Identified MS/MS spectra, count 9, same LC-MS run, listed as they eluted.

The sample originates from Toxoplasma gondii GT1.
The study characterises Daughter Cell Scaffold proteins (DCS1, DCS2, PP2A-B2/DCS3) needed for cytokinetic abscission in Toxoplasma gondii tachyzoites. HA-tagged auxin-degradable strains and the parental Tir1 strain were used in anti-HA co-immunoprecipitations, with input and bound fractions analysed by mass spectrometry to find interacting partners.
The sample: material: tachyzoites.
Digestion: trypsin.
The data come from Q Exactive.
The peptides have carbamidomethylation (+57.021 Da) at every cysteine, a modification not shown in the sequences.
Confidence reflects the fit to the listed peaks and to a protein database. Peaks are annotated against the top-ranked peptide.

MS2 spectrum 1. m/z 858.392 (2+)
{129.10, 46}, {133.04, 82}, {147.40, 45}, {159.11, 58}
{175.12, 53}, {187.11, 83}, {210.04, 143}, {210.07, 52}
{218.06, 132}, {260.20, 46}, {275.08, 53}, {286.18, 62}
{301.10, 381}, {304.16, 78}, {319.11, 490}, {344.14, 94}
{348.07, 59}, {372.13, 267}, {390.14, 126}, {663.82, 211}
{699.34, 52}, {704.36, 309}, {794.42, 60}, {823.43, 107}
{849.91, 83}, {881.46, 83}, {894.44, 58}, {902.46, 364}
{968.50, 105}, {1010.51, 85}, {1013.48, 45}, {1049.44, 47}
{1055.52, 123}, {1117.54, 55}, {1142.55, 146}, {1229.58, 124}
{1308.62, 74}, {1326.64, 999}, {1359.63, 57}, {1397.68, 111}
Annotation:
y2 260.20
y9 881.46
y10 968.50
y11 1055.52
y12 1142.55
y13 1229.58
y14 1326.64
y14 2+ 663.82
y15 1397.68
y15 2+ 699.34
b2 218.06
b3 319.11
b4 390.14
y1-H2O 129.10
y14-H2O 1308.62
b3-H2O 301.10
b4-H2O 372.13
a1 133.04
int SV-CO 159.11
int SV 187.11
Proposed peptide: CGTAPSSSSSSSSSSVLK (confidence 99%)
Modified residues: only the fixed ones; Theoretical neutral mass: 1714.7680 Da; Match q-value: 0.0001; From protein: Putative splicesome-associated protein (TGGT1_221950, S7ULB8); Residues: 34-51; Protein's organism: Toxoplasma gondii; Measured neutral mass: 1714.769 Da

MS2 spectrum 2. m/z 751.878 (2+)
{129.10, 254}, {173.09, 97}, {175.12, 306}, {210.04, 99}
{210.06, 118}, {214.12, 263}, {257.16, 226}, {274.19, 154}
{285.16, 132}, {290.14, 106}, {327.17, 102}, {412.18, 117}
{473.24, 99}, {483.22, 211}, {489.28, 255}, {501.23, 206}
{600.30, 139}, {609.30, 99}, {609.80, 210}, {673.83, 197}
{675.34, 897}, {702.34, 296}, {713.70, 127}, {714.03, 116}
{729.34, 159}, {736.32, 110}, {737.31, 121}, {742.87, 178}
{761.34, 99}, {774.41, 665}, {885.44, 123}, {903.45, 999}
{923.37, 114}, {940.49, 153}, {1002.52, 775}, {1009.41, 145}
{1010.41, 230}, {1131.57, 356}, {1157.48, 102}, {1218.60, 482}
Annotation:
y1 175.12
y2 290.14
y4 489.28
y6 675.34
y7 774.41
y8 903.45
y9 1002.52
y10 1131.57
y11 1218.60
y11 2+ 609.80
y13 2+ 673.83
y14 2+ 702.34
b3 214.12
b4 285.16
b6 501.23
b7 600.30
b8 729.34
b6-H2O 483.22
a2 129.10
a4 257.16
a6 473.24
precursor-H2O 2+ 742.87
Proposed peptide: VGGASEVEVGEAKDR (confidence 99%)
Modified residues: none; Theoretical neutral mass: 1501.7372 Da; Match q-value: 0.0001; From protein: Heat shock protein HSP60 (TGGT1_247550, A0A125YNH1); Residues: 405-419; Protein's organism: Toxoplasma gondii; Measured neutral mass: 1501.741 Da

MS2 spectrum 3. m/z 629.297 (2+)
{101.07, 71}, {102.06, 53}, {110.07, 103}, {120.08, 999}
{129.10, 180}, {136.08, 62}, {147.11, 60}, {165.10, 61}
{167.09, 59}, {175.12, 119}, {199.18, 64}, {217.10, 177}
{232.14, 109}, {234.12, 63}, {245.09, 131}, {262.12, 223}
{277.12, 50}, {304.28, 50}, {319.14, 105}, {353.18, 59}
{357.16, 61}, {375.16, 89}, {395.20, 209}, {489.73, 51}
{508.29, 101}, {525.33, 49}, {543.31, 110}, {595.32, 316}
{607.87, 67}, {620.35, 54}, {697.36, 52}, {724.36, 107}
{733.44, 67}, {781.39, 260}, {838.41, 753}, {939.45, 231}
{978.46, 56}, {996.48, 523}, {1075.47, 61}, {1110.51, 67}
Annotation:
y1 175.12
y2 232.14
y3 395.20
y4 508.29
y5 595.32
y6 724.36
y7 781.39
y8 838.41
y9 939.45
y10 996.48
y11 1110.51
b2 262.12
b3 319.14
y10-H2O 978.46
y10-H2O 2+ 489.73
b2-NH3 245.09
a2 234.12
E immonium 102.06
F immonium 120.08
Y immonium 136.08
Proposed peptide: FNGTGGESIYGR (confidence 99%)
Modified residues: none; Theoretical neutral mass: 1256.5786 Da; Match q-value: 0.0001; From protein: Peptidyl-prolyl cis-trans isomerase (TGGT1_230520, S7V2B3); Residues: 142-153; Protein's organism: Toxoplasma gondii; Measured neutral mass: 1256.579 Da

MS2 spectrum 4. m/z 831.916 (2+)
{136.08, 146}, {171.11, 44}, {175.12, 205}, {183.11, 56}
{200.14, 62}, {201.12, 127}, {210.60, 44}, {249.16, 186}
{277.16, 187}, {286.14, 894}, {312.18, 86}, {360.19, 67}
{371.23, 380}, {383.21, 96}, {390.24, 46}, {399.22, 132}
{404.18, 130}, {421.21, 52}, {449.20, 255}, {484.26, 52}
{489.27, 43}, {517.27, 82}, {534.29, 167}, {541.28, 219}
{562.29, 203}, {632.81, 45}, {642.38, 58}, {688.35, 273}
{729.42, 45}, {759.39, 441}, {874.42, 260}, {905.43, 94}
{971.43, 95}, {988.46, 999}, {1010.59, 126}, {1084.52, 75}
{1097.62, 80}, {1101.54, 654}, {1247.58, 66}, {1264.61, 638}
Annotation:
y1 175.12
y2 312.18
y3 383.21
y4 484.26
y5 541.28
y6 688.35
y7 759.39
y8 874.42
y9 988.46
y10 1101.54
y11 1264.61
y11 2+ 632.81
b2 171.11
b3 286.14
b4 399.22
b5 562.29
y9-NH3 971.43
y10-NH3 1084.52
y11-NH3 1247.58
a4 371.23
a5 534.29
int IY-CO 249.16
int IY 277.16
int IYI 390.24
int GDIY 449.20
Y immonium 136.08
Proposed peptide: LGDIYINDAFGTAHR (confidence 99%)
Modified residues: none; Theoretical neutral mass: 1661.8162 Da; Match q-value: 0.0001; From protein: Phosphoglycerate kinase (TGGT1_318230, S7VZ21); Residues: 157-171; Protein's organism: Toxoplasma gondii; Measured neutral mass: 1661.817 Da

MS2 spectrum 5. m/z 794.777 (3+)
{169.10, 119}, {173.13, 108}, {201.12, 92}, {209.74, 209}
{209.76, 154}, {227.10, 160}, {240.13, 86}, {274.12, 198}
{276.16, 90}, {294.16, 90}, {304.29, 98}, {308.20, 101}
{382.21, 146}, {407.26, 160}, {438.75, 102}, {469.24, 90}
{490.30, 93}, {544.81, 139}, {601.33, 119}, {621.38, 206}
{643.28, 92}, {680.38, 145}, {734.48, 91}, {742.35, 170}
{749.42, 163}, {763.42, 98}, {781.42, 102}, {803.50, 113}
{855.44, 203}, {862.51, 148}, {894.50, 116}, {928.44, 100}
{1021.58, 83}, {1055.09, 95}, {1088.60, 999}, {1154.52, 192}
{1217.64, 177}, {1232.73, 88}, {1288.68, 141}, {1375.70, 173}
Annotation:
y6 749.42
y7 862.51
y9 1088.60
y9 2+ 544.81
y10 1217.64
y11 1288.68
y12 1375.70
y19 2+ 1055.09
b2 274.12
b6 680.38
b7 781.42
b8 894.50
b7-H2O 763.42
int VT-CO 173.13
int VT 201.12
int EP 227.10
int PPLV 407.26
Proposed peptide: LCPPLVTLLSAEPEIQYVALR (confidence 99%)
Modified residues: only the fixed ones; Theoretical neutral mass: 2381.3029 Da; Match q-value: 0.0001; From protein: AP complex subunit beta (TGGT1_240870, S7URG1); Residues: 286-306; Protein's organism: Toxoplasma gondii; Measured neutral mass: 2381.309 Da

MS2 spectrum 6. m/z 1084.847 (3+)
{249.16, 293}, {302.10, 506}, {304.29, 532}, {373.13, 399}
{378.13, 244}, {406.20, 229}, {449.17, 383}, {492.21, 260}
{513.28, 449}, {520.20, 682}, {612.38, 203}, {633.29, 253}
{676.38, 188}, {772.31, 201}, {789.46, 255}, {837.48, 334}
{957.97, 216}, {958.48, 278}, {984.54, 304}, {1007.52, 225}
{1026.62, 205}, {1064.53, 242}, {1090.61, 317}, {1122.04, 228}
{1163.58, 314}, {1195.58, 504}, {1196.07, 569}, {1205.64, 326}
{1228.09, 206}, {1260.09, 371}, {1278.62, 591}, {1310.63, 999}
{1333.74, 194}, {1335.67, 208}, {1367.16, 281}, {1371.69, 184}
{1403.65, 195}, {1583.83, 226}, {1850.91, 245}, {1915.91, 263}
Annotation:
y5 676.38
y6 789.46
y10 1205.64
y11 1333.74
y13 1583.83
y16 2+ 957.97
y18 2+ 1064.53
y19 2+ 1122.04
y20 2+ 1195.58
y21 2+ 1260.09
y22 2+ 1310.63
y23 2+ 1367.16
b4 449.17
b5 520.20
b6 633.29
y5-CH4SO 612.38
y9-CH4SO 1026.62
y20-CH4SO 2+ 1163.58
y21-CH4SO 2+ 1228.09
y22-CH4SO 2+ 1278.62
a5 492.21
int DDA 302.10
int FDD 378.13
y16 2+ isotope 958.48
Proposed peptide: AFDDAITEFDNVSEDSYKDSTLIM(ox)QLLR (confidence 99%)
Modified residues: oxidation on M24; Theoretical neutral mass: 3251.5180 Da; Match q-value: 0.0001; From protein: 14-3-3 protein (TGGT1_263090, A0A125YLJ3); Residues: 267-294; Protein's organism: Toxoplasma gondii; Measured neutral mass: 3251.519 Da

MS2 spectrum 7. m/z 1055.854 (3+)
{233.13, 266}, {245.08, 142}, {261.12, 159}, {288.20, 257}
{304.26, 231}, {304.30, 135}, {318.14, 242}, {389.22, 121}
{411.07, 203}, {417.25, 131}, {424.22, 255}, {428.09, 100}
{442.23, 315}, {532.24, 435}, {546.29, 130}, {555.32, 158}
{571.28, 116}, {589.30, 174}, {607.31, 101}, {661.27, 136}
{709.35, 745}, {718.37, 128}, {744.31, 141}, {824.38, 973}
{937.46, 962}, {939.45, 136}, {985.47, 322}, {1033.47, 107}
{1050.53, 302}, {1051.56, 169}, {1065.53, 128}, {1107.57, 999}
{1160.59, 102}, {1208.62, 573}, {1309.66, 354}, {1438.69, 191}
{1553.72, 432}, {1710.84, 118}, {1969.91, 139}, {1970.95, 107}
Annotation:
y2 288.20
y3 417.25
y4 546.29
y5 709.35
y6 824.38
y7 937.46
y8 1050.53
y9 1107.57
y10 1208.62
y11 1309.66
y12 1438.69
y13 1553.72
y17 1969.91
y17 2+ 985.47
b5-H2O 442.23
b6-H2O 555.32
b10-H2O 1065.53
int PY-CO 233.13
int DE 245.08
int PY 261.12
int PYG 318.14
int PYGVD 532.24
Proposed peptide: ISATSIFFESLPYGVDETTGLIDYEELR (confidence 90%)
Modified residues: none; Theoretical neutral mass: 3164.5441 Da; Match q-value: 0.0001; From protein: Serine hydroxymethyltransferase (TGGT1_234190, S7UVS8); Residues: 288-315; Protein's organism: Toxoplasma gondii; Measured neutral mass: 3164.540 Da

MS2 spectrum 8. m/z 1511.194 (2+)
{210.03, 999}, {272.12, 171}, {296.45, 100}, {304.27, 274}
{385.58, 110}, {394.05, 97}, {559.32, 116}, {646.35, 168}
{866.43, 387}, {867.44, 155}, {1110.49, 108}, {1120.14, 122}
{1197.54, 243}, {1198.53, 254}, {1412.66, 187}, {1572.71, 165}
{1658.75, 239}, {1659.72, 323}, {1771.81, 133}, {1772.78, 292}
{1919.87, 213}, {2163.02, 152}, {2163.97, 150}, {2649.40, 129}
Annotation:
y5 559.32
y6 646.35
y8 866.43
y10 1110.49
y11 1197.54
y15 1658.75
y16 1771.81
b3 272.12
Proposed peptide: DGVFQAELNEFLSCTLSEDGYSGVEVR (confidence 90%)
Modified residues: only the fixed ones; Theoretical neutral mass: 3020.3709 Da; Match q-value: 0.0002; From protein: 40S ribosomal protein S3 (TGGT1_232300, S7V3B5); Residues: 36-62; Protein's organism: Toxoplasma gondii; Measured neutral mass: 3020.373 Da

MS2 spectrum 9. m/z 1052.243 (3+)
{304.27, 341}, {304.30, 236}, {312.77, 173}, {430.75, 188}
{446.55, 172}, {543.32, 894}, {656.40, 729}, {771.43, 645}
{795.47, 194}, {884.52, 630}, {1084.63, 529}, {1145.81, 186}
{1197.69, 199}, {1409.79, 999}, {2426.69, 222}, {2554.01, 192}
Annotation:
y5 543.32
y6 656.40
y7 771.43
y8 884.52
y10 1084.63
y13 1409.79
b8 795.47
Proposed peptide: GIIDSPIVLTIYATQCPDLSLIDLPGITR (confidence 90%)
Modified residues: only the fixed ones; Theoretical neutral mass: 3153.6995 Da; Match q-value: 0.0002; From protein: Dynamin-related protein DRPB (TGGT1_321620, A0A125YT61); Residues: 150-178; Protein's organism: Toxoplasma gondii; Measured neutral mass: 3153.707 Da